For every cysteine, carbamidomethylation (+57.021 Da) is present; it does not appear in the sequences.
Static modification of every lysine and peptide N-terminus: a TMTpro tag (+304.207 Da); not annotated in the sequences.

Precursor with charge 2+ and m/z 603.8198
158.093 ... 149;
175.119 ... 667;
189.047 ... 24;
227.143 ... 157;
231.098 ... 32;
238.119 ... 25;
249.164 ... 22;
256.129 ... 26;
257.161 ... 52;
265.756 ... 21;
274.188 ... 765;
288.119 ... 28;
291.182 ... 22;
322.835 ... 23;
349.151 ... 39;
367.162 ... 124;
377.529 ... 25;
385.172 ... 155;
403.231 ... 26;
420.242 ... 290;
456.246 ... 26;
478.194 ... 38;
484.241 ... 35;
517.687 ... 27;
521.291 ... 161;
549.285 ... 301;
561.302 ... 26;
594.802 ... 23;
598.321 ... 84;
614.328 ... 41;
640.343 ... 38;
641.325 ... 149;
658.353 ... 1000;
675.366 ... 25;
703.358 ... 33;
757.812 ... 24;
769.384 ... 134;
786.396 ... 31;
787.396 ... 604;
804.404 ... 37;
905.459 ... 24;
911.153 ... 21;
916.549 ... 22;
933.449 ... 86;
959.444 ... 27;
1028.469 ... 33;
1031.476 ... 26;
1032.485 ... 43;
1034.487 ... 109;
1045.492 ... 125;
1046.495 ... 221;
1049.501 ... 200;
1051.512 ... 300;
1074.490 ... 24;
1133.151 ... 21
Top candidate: DEPGTEVR (firm, 99%)
Elemental formula: C44[13C]7H84N12[15N]2O19
Monoisotopic mass: 1205.6213 Da
Intensity explained: 72%
Backbone bonds with an ion: 7 of 7
Order not fixed by the main ion series: none
Ions assigned:
- y1-NH3, 158.093
- y1, 175.119
- internal TE, 231.098
- internal PGT-H2O, 238.119
- internal PGT, 256.129
- y2-NH3, 257.161
- y2, 274.188
- internal GTE, 288.119
- internal EPGT, 385.172
- y3, 403.231
- b1, 420.242
- internal PGTEV, 484.241
- a2, 521.291
- b2, 549.285
- y5, 561.302
- y6-H2O, 640.343
- y6-NH3, 641.325
- y6, 658.353
- a4, 675.366
- b4, 703.358
- y7-H2O, 769.384
- b5-H2O, 786.396
- y7, 787.396
- b5, 804.404
- a6, 905.459
- b6, 933.449

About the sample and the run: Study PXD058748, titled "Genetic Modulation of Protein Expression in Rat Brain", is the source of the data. Sample species: Rattus norvegicus. Sample conditions: material: whole brain. Enzyme: trypsin. Setup: Orbitrap Fusion, HCD.